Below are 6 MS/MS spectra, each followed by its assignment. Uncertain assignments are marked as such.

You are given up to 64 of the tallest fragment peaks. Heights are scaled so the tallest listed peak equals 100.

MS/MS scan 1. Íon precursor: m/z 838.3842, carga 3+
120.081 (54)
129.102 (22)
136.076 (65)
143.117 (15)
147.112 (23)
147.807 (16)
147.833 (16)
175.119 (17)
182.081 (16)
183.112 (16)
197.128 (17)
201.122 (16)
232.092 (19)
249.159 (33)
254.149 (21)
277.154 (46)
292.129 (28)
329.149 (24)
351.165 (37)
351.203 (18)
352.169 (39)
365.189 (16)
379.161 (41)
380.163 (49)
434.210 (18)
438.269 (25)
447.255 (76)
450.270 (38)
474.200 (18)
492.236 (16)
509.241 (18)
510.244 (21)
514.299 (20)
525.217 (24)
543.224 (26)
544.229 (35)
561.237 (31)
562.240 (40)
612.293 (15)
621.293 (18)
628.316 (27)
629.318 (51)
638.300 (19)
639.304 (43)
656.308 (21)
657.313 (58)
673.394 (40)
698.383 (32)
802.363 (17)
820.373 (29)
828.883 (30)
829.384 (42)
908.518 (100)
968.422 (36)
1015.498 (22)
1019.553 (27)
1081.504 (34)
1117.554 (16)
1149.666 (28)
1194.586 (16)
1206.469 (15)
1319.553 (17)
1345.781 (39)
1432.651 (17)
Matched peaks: 147.112 -> y1, 197.128 -> y3^2, 968.422 -> y8, 1081.504 -> y9, 1194.586 -> y10, 1206.469 -> b12, 1319.553 -> b13, 1432.651 -> b14, 129.102 -> y1-H2O, 277.154 -> y2-NH3, 120.081 -> Imm-F
Proposed peptides:
- S(fo)SRPSMDSEGGSLLLDEDSEVFK, probability 5%
- SS(fo)RPSMDSEGGSLLLDEDSEVFK, probability 5%
- SSRPS(fo)MDSEGGSLLLDEDSEVFK, probability 5%
- SSRPSMDS(fo)EGGSLLLDEDSEVFK, probability 5%
The fragments leave the site open.

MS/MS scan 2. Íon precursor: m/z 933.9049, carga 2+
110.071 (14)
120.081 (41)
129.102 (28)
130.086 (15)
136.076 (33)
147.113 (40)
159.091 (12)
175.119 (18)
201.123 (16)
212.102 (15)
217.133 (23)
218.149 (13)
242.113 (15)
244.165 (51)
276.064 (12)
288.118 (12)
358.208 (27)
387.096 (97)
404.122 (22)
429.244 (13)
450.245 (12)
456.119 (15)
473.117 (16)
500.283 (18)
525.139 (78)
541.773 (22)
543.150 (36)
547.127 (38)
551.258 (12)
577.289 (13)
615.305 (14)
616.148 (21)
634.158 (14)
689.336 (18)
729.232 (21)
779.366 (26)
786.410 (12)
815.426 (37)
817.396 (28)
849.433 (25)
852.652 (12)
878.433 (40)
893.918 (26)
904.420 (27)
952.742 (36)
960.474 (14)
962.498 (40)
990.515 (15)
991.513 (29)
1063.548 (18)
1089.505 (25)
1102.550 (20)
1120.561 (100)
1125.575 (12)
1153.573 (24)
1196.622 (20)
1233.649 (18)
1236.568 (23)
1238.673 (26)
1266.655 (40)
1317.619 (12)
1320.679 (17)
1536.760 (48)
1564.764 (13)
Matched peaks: 147.113 -> y1, 244.165 -> y2, 358.208 -> y3, 429.244 -> y4, 500.283 -> y5, 615.305 -> y6, 815.426 -> y8, 962.498 -> y9, 1063.548 -> y10, 1120.561 -> y11, 1233.649 -> y12, 1320.679 -> y13, 276.064 -> b2, 387.096 -> b3, 547.127 -> b4, 634.158 -> b5, 129.102 -> y1-H2O, 130.086 -> y1-NH3, 1102.550 -> y11-H2O, 616.148 -> b5-H2O, 729.232 -> b6-H2O, 201.123 -> internal-SL, 212.102 -> internal-NP, 120.081 -> Imm-F
Proposed peptides:
- C(cam)DQ(-nh3)C(cam)SLGTFSLDAANPK, probability 75%

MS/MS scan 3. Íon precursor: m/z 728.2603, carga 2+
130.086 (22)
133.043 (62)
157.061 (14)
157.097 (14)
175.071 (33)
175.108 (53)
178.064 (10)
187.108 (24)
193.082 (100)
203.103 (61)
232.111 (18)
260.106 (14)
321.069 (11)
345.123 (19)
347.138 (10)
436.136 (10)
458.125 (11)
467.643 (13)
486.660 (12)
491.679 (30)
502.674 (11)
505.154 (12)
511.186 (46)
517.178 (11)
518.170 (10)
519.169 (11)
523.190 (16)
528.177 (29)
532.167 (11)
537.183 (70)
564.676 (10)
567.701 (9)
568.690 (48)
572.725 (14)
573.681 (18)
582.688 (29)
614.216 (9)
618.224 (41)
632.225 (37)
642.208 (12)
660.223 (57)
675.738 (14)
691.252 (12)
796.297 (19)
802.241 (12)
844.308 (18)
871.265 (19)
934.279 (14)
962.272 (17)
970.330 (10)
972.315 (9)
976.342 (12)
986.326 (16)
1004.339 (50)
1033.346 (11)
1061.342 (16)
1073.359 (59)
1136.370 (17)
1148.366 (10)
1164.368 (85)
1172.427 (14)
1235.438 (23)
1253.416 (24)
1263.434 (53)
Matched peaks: 193.082 -> y2, 796.297 -> y7, 1253.416 -> y10, 203.103 -> b2, 660.223 -> b5, 844.308 -> b7, 1004.339 -> b8, 502.674 -> b8^2, 1164.368 -> b9, 582.688 -> b9^2, 1263.434 -> b10, 632.225 -> b10^2, 675.738 -> b11^2, 175.071 -> y2-H2O, 345.123 -> b3-H2O, 505.154 -> b4-H2O, 642.208 -> b5-H2O, 986.326 -> b8-H2O, 573.681 -> b9-H2O^2, 175.108 -> a2, 976.342 -> a8, 1136.370 -> a9, 1235.438 -> a10, 187.108 -> internal-VS, 232.111 -> internal-C(cam)V-CO, 260.106 -> internal-C(cam)V, 321.069 -> internal-C(cam)C(cam), 347.138 -> internal-C(cam)VS, 458.125 -> internal-C(cam)C(cam)H, 691.252 -> internal-PSC(cam)C(cam)VS, 133.043 -> Imm-C(cam)
Proposed peptides:
- TTC(cam)C(cam)HPSC(cam)C(cam)VSS, probability 99%
Calculated monoisotopic mass: 1454.5047 Da | Matched intensity: 59% | Cleavage: one end was not made by the enzyme

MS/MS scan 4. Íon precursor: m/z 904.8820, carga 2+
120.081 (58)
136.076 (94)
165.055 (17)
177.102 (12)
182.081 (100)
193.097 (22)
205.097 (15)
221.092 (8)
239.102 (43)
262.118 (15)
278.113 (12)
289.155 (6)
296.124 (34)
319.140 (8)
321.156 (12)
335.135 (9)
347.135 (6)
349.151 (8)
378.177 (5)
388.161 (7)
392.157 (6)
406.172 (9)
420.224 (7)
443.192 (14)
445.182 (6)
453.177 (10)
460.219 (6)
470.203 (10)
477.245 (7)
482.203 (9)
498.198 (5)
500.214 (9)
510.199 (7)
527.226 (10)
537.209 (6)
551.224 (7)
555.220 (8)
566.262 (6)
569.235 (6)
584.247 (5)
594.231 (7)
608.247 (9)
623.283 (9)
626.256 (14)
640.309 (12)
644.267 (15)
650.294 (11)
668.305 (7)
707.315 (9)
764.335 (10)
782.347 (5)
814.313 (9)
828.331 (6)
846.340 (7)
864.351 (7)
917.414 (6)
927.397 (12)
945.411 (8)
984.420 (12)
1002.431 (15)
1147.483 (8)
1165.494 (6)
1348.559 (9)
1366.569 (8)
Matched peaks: 182.081 -> y1, 239.102 -> y2, 296.124 -> y3, 443.192 -> y4, 500.214 -> y5, 644.267 -> y7, 864.351 -> y9, 668.305 -> b7, 782.347 -> b9, 945.411 -> b10, 1002.431 -> b11, 1165.494 -> b12, 1366.569 -> b15, 221.092 -> y2-H2O, 278.113 -> y3-H2O, 569.235 -> y6-H2O, 626.256 -> y7-H2O, 846.340 -> y9-H2O, 650.294 -> b7-H2O, 707.315 -> b8-H2O, 764.335 -> b9-H2O, 927.397 -> b10-H2O, 984.420 -> b11-H2O, 1147.483 -> b12-H2O, 1348.559 -> b15-H2O, 640.309 -> a7, 917.414 -> a10, 177.102 -> internal-GF-CO, 205.097 -> internal-GF, 262.118 -> internal-GFG, 319.140 -> internal-GFGG, 335.135 -> internal-GYGG, 349.151 -> internal-GSGF, 120.081 -> Imm-F, 136.076 -> Imm-Y
Proposed peptides:
- LGYGGGYGGYGYGSGFGGY, probability 99%
Calculated monoisotopic mass: 1807.7478 Da | Matched intensity: 72% | Cleavage: one end was not made by the enzyme

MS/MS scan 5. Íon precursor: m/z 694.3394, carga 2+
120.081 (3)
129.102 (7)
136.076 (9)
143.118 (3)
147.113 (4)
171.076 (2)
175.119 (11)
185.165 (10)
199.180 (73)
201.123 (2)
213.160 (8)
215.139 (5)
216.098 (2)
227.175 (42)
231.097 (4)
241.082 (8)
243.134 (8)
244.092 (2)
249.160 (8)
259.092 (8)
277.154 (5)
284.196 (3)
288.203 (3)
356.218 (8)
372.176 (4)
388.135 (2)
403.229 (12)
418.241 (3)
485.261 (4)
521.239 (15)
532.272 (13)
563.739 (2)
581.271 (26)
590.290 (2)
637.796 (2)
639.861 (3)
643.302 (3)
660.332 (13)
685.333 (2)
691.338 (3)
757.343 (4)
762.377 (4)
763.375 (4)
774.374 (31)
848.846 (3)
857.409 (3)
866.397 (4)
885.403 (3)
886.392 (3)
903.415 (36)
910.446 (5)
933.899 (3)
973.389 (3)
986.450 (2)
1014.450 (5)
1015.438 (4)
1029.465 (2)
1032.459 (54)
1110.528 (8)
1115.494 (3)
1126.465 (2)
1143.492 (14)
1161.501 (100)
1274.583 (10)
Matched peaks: 175.119 -> y1, 288.203 -> y2, 403.229 -> y3, 532.272 -> y4, 660.332 -> y5, 774.374 -> y6, 903.415 -> y7, 1032.459 -> y8, 1161.501 -> y9, 1274.583 -> y10, 637.796 -> y10^2, 227.175 -> b2, 356.218 -> b3, 485.261 -> b4, 643.302 -> y5-NH3, 757.343 -> y6-NH3, 885.403 -> y7-H2O, 886.392 -> y7-NH3, 1014.450 -> y8-H2O, 1015.438 -> y8-NH3, 1143.492 -> y9-H2O, 199.180 -> a2, 685.333 -> parent-H2O^2, 215.139 -> internal-LE-CO, 216.098 -> internal-EN-CO, 231.097 -> internal-EE-CO, 241.082 -> internal-EE-H2O, 243.134 -> internal-LE, 244.092 -> internal-EN, 259.092 -> internal-EE, 372.176 -> internal-LEE, 388.135 -> internal-EEE
Proposed peptides:
- LLEEENQES(fo)LR, probability 90%
Calculated monoisotopic mass: 1386.6627 Da | Matched intensity: 75%

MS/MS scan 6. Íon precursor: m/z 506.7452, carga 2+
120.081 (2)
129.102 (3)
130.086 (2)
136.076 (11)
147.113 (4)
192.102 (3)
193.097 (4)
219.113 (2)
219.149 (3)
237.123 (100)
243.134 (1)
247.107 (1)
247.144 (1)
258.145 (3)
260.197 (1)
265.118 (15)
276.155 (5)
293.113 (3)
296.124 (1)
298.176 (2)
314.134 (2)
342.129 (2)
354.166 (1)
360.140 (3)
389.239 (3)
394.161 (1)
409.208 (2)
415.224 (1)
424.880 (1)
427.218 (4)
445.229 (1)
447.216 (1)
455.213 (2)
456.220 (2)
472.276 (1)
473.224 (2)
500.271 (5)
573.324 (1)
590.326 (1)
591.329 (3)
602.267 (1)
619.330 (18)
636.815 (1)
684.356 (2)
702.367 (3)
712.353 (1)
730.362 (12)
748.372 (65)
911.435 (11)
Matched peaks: 147.113 -> y1, 276.155 -> y2, 389.239 -> y3, 619.330 -> y5, 748.372 -> y6, 911.435 -> y7, 456.220 -> y7^2, 265.118 -> b2, 394.161 -> b3, 129.102 -> y1-H2O, 130.086 -> y1-NH3, 258.145 -> y2-H2O, 472.276 -> y4-H2O, 730.362 -> y6-H2O, 447.216 -> y7-H2O^2, 247.107 -> b2-H2O, 237.123 -> a2, 243.134 -> internal-LE, 293.113 -> internal-YE, 342.129 -> internal-ET(fo)T-H2O, 360.140 -> internal-ET(fo)T, 473.224 -> internal-ET(fo)TL, 136.076 -> Imm-Y
Proposed peptides:
- TYET(fo)TLEK, probability 50%
- TYETT(fo)LEK, probability 40%
The fragments leave the site open.

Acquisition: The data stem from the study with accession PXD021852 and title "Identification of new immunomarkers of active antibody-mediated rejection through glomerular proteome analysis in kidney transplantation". Sample from Homo sapiens. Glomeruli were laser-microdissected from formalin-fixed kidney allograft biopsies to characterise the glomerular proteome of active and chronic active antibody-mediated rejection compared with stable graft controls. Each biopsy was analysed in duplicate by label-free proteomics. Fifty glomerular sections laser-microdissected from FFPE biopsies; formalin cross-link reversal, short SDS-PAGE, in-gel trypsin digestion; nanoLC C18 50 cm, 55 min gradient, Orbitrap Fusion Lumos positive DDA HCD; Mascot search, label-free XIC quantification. The peptides come from proteins digested with trypsin. The spectra were recorded on Orbitrap Fusion Lumos.